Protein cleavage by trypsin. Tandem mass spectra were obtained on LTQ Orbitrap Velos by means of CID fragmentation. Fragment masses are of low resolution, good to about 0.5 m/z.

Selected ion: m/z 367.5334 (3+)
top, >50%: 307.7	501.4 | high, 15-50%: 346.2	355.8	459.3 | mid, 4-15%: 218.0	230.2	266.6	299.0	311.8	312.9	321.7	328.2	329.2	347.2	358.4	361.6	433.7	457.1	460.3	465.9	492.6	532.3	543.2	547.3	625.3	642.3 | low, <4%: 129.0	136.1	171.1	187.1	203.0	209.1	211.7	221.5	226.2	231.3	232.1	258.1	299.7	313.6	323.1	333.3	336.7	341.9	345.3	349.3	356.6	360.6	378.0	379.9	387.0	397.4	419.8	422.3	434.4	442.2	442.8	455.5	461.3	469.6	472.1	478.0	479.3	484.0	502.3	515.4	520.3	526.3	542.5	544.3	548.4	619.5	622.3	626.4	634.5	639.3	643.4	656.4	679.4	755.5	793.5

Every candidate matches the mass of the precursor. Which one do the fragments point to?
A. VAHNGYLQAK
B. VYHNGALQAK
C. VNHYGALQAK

The peptide is VAHNGYLQAK (A). The b and y ion matches total 22 for A, 12 for B and 11 for C.

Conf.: very strong, 99%
Fragment assignments:
- 501.4: y9^2+
- 459.3: y4
- 346.2: y3
- 465.9: y8^2+
- 321.7: b6^2+
- 230.2: y4^2+
- 329.2: y3-NH3
- 460.3: y4 M+1
- 625.3: b6-NH3
- 328.2: y3-H2O
- 642.3: b6
- 311.8: y5^2+
- 397.4: y7^2+
- 622.3: y5
- 626.4: b6-NH3 M+1
- 643.4: b6 M+1